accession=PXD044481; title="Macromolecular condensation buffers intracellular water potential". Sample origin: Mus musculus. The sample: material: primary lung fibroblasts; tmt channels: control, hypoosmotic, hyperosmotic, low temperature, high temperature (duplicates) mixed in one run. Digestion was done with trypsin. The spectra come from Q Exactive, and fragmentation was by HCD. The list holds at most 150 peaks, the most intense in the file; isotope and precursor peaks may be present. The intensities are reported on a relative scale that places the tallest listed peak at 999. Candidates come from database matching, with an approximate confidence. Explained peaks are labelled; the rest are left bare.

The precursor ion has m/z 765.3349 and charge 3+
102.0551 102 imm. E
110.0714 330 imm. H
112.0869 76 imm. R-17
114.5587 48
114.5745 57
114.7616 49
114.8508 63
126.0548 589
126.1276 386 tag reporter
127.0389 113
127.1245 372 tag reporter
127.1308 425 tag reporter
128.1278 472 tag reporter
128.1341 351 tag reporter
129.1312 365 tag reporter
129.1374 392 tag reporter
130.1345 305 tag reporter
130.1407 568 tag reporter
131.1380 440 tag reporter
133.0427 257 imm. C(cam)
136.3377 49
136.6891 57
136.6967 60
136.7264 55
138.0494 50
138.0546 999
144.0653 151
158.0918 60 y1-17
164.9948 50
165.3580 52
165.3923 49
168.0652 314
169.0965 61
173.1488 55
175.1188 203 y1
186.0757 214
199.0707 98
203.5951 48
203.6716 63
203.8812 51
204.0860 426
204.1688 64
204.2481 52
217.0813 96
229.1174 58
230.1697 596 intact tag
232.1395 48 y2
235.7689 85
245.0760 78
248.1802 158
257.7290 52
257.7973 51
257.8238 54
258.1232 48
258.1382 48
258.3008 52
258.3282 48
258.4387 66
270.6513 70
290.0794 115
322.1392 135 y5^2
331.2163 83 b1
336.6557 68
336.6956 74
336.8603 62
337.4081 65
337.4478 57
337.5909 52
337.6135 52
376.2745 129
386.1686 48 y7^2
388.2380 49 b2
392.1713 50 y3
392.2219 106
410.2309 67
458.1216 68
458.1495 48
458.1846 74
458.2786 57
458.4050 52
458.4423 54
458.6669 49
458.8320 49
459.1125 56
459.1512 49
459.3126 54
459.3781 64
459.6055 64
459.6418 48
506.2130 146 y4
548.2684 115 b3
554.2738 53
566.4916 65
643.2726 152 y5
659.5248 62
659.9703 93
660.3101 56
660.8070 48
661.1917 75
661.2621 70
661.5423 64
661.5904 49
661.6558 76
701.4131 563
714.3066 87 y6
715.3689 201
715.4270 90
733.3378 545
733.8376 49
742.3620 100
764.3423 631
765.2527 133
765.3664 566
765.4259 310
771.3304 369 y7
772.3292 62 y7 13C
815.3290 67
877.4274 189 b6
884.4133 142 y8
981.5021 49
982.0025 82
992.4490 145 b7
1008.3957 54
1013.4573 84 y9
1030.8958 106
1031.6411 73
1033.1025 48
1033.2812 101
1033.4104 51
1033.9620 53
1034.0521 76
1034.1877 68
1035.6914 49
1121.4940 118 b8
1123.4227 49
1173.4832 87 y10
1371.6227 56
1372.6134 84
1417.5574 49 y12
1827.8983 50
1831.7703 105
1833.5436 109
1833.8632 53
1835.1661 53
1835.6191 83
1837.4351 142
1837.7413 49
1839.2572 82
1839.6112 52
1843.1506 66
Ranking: {"[TMT6plex]-TGC[Carbamidomethyl]TDIN[Deamidated]EC[Carbamidomethyl]EIGAHNC[Carbamidomethyl]GR": "85%", "[TMT6plex]-TGC[Carbamidomethyl]TDINEC[Carbamidomethyl]EIGAHNC[Carbamidomethyl]GR at M+1": "5%"}
Mods: a TMT 6/10/11-plex tag on the N-terminus, carbamidomethylation on C3, deamidation on N7, carbamidomethylation on C9 and carbamidomethylation on C16
Elemental formula: C86[13C]4H145N28[15N]O35S3
Calculated mass: 2292.9725 Da
Explained intensity: 39%
Bond coverage: 15 of 17
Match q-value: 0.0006
Taxon: Mus musculus
Precursor neutral mass: 2292.983 Da